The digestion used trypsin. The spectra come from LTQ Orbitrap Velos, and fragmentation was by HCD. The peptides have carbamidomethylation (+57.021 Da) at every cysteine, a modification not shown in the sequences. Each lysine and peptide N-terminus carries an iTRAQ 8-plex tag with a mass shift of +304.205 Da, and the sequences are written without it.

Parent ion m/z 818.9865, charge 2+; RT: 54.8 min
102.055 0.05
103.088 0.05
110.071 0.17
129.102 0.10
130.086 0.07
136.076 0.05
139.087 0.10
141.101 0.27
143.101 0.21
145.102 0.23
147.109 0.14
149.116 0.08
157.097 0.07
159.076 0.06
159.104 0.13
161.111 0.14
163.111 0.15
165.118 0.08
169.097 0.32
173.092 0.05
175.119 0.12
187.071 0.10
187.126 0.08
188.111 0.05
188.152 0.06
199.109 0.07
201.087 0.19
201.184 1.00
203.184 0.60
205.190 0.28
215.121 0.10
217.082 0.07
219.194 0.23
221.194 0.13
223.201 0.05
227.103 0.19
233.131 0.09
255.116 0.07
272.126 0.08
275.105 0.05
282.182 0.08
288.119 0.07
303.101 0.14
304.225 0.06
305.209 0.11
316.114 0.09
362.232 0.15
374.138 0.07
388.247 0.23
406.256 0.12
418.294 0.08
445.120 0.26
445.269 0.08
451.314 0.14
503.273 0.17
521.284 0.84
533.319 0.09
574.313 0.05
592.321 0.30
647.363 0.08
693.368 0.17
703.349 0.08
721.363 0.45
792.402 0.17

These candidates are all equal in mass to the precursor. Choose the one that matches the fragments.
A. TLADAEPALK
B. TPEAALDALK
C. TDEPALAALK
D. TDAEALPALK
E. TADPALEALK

Best fit: D

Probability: 0.99
Labelled peaks:
102.055	imm. E
272.126	int. AEA
282.182	int. ALP
305.209	tag ion
316.114	int. DAE
406.256	b1
451.314	y1
503.273	b2-H2O
521.284	b2
574.313	b3-H2O
592.321	b3
693.368	a4
703.349	b4-H2O
721.363	b4
792.402	b5